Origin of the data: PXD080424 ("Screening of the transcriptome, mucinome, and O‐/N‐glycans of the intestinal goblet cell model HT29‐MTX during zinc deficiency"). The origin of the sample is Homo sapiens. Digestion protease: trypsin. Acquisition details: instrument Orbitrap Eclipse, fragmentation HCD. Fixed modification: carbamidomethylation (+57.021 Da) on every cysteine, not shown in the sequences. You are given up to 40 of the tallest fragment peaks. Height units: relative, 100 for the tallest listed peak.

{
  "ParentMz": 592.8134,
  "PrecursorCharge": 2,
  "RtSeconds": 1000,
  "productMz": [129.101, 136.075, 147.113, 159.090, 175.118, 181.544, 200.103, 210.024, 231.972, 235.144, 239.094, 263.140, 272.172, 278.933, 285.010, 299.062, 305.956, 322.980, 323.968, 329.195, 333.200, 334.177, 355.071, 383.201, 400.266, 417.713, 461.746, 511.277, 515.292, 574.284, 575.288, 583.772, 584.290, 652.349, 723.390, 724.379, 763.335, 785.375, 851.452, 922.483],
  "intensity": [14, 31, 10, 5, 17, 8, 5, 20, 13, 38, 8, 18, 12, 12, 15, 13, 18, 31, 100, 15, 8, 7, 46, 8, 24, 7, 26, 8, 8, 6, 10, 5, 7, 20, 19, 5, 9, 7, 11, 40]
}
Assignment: YVAQAHDKPR
Estimated confidence: high
Modified residues: none
Molecular formula: C52H81N17O15
Precursor mass error: +2.1 ppm
Organism: Homo sapiens
Neutral mass: 1183.612 Da
Residues whose order the peaks leave open: none
Fragment annotation:
mz,ion
136.075,Y immonium
175.118,y1
200.103,internal AQ
235.144,a2
263.140,b2
272.172,y2
334.177,b3
400.266,y3
417.713,y7-NH3(2+)
461.746,y8(2+)
511.277,y9(2+)
515.292,y4
584.290,precursor-NH3(2+)
652.349,y5
723.390,y6
851.452,y7
922.483,y8